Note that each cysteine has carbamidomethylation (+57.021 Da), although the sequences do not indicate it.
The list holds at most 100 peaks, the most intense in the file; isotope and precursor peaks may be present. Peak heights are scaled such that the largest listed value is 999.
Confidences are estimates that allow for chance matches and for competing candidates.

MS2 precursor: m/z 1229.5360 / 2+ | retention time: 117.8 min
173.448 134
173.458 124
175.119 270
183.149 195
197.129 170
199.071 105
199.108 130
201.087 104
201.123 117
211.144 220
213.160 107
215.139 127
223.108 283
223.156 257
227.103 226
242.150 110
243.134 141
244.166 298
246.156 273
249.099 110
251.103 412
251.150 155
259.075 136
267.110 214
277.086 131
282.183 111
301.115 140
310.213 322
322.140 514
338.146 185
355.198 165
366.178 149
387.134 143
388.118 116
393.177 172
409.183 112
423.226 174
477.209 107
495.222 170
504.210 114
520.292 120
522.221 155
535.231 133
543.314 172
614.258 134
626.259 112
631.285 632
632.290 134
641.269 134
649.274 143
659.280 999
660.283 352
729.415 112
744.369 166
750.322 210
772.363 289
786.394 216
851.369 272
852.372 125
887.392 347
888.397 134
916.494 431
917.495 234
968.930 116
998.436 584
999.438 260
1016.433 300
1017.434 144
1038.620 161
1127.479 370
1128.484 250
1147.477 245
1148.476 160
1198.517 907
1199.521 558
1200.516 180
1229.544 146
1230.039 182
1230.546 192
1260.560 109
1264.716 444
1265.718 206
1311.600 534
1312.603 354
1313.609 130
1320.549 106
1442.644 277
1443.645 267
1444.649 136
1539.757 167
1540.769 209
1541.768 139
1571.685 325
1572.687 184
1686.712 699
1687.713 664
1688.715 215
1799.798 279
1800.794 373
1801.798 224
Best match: SYAAEHIDEMIAEFTTNCEAR, probability 50%; SYAAEHLDEMIAEFTTNCEAR, probability 50%
Leucine and isoleucine cannot be told apart here.
Measured neutral mass: 2457.057 Da
Peak identities, taking the likeliest candidate: 175.12 [y1], 246.16 [y2], 535.23 [y4], 649.27 [y5], 750.32 [y6], 851.37 [y7], 998.44 [y8], 1127.48 [y9], 1198.52 [y10], 1311.60 [y11], 1442.64 [y12], 1571.69 [y13], 1686.71 [y14], 1799.80 [y15], 968.93 [y16^2+], 251.10 [b2], 322.14 [b3], 393.18 [b4], 522.22 [b5], 659.28 [b6], 772.36 [b7], 887.39 [b8], 1016.43 [b9], 1147.48 [b10], 1260.56 [b11], 504.21 [b5-18], 641.27 [b6-18], 223.11 [a2], 631.29 [a6], 744.37 [a7], 1229.54 [prec^2+], 201.09 [int AE], 223.16 [int HI-28], 249.10 [int EH-18], 251.15 [int HI], 267.11 [int EH], 338.15 [int AEH], 366.18 [int HID], 409.18 [int AAEH], 495.22 [int EHID], 632.29 [a6 M+1], 660.28 [b6 M+1], 852.37 [y7 M+1], 888.40 [b8 M+1], 999.44 [y8 M+1], 1017.43 [b9 M+1], 1128.48 [y9 M+1], 1148.48 [b10 M+1], 1199.52 [y10 M+1], 1200.52 [y10 M+2], 1230.04 [prec^2+ M+1], 1230.55 [prec^2+ M+2], 1312.60 [y11 M+1], 1313.61 [y11 M+2], 1443.65 [y12 M+1], 1444.65 [y12 M+2], 1572.69 [y13 M+1], 1687.71 [y14 M+1], 1688.72 [y14 M+2], 1800.79 [y15 M+1], 1801.80 [y15 M+2]
Probable co-eluting peptide: DTATGDTLCAENAPIVLEQM[Oxidation]EFPEPVISVAVEPK (3+, m/z 1229.60): 244.17 [y2], 543.31 [y5], 729.42 [y7], 1038.62 [y10], 1264.72 [y12]

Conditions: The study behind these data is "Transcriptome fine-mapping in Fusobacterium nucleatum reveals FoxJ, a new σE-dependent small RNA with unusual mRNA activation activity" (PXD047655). Sample species: Fusobacterium nucleatum subsp. nucleatum ATCC 23726. Conditions of this sample: strain: ATCC 23726; material: cells; genome: NZ_CP028109.1. The peptides result from digestion with trypsin. Instrument used: Orbitrap Fusion. Fragmentation used: HCD.